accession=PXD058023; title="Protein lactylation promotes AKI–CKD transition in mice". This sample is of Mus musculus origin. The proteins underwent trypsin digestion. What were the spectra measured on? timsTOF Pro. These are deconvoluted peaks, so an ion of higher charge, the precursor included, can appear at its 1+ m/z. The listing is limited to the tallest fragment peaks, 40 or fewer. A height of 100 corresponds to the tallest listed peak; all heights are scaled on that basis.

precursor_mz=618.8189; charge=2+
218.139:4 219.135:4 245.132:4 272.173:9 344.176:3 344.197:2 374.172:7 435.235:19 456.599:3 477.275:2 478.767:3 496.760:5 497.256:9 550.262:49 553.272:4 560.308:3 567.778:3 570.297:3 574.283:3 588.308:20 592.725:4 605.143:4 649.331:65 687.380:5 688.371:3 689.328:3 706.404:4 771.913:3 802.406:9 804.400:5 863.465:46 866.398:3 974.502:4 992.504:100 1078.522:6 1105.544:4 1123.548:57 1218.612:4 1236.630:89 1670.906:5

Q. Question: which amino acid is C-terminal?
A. It is arginine (R).

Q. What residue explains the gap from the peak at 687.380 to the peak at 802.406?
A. The match is aspartate (D): gap 115.026, residue mass 115.027.

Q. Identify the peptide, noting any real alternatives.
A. IMEK[hydroxyisobutyryl]VDYPR
ID confidence: 90%

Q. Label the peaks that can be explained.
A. 245.132 -> b2, 272.173 -> y2, 344.197 -> b5^2, 374.172 -> b3, 435.235 -> y3, 496.760 -> y7^2, 550.262 -> y4, 553.272 -> y8-H2O^2, 570.297 -> b4-H2O, 588.308 -> b4, 649.331 -> y5, 687.380 -> b5, 802.406 -> b6, 863.465 -> y6, 974.502 -> y7-H2O, 992.504 -> y7, 1105.544 -> y8-H2O, 1123.548 -> y8, 1236.630 -> prec

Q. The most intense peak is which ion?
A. Identity of m/z 992.504: y7 - the last 7 residues (EKVDYPR), charge 1+.

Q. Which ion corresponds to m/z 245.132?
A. mz=245.132; ion=b2; description=the first 2 residues (IM), charge 1+